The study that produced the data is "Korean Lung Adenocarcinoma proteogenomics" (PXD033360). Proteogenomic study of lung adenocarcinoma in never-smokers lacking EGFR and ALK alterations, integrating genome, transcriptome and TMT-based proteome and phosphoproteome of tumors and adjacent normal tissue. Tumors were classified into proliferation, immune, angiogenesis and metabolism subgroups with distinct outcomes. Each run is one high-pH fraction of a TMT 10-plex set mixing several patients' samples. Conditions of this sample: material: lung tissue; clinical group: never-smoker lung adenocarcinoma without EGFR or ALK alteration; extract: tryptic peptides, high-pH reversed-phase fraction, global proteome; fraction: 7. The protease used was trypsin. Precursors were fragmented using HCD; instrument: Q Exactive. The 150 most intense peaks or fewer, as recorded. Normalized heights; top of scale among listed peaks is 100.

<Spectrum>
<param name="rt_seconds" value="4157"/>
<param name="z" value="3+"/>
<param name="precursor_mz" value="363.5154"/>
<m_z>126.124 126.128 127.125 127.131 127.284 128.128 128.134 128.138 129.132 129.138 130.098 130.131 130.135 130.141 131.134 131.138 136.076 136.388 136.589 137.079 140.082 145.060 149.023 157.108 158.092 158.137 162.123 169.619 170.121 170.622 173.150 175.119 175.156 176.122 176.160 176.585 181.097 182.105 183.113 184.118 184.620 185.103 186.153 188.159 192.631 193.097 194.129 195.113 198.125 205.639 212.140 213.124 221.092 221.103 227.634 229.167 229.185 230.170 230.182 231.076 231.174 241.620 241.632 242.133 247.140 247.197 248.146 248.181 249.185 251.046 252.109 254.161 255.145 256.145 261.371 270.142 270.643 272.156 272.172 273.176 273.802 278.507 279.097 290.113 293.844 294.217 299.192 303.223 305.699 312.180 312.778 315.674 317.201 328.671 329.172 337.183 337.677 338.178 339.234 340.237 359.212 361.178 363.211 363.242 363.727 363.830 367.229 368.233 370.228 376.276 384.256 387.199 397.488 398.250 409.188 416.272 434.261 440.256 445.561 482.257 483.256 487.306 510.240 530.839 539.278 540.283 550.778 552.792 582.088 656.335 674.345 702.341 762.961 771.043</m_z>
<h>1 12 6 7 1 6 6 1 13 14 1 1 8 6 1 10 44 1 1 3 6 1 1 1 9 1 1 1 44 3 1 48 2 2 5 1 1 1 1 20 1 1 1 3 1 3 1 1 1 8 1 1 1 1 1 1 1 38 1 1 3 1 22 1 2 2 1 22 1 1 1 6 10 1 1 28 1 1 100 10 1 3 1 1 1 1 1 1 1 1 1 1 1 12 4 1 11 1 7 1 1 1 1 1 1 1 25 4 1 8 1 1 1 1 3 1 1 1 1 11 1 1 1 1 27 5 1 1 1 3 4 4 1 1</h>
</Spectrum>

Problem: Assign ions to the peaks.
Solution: 175.119 y_1 +R; 272.172 y_2 +P; 136.589 y_2++; 387.199 y_3 +D; 367.229 b_1 +(+229.16)-H; 184.118 b_1++; 482.257 b_2 +N(+0.98); 241.632 b_2++; 539.278 b_3 +G; 270.142 b_3++; 702.341 b_4 +Y; 409.188 b_5++ +D; 157.108 y_1-H2O; 158.092 y_1-NH3; 254.161 y_2-H2O; 255.145 y_2-NH3; 339.234 a_1; 674.345 a_4; 193.097 int GY-CO; 221.092 int GY; 279.097 int YD; 136.076 imm Y; 230.170 cleaved tag; 126.124 reporter; 126.128 reporter; 127.125 reporter; 127.131 reporter; 128.128 reporter; 128.134 reporter; 128.138 reporter; 129.132 reporter; 129.138 reporter; 130.131 reporter; 130.135 reporter; 130.141 reporter; 131.134 reporter; 131.138 reporter; 137.079 imm Y iso1; 176.122 y_1 iso1; 184.620 b_1++ iso1; 231.174 cleaved tag iso1; 242.133 b_2++ iso1; 270.643 b_3++ iso1; 273.176 y_2 iso1; 340.237 a_1 iso1; 368.233 b_1 iso1; 483.256 b_2 iso1; 540.283 b_3 iso1

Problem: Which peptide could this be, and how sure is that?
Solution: (+229.16)-HN(+0.98)GYDPR, 98%